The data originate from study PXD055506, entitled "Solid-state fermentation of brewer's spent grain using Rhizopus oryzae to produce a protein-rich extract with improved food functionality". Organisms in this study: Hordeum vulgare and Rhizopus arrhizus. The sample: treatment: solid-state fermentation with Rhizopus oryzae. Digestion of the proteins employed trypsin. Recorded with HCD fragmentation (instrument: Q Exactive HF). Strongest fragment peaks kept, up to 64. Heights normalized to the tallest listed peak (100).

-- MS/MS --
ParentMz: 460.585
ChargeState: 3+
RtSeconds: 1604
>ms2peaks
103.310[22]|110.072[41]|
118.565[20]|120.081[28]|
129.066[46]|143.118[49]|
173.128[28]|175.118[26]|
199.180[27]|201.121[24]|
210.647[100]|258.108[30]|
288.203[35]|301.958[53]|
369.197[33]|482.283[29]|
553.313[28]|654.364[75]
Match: QQLADAVTALHGR
Estimated confidence: 90%
Next best: none
Elemental formula: C58H98N20O19
Calculated monoisotopic mass: 1378.7317 Da
Share of listed intensity explained: 38%
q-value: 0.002
Peak identities: 175.118 -> y1, 369.197 -> y3, 482.283 -> y4, 553.313 -> y5, 654.364 -> y6, 258.108 -> internal ADA, 110.072 -> imm H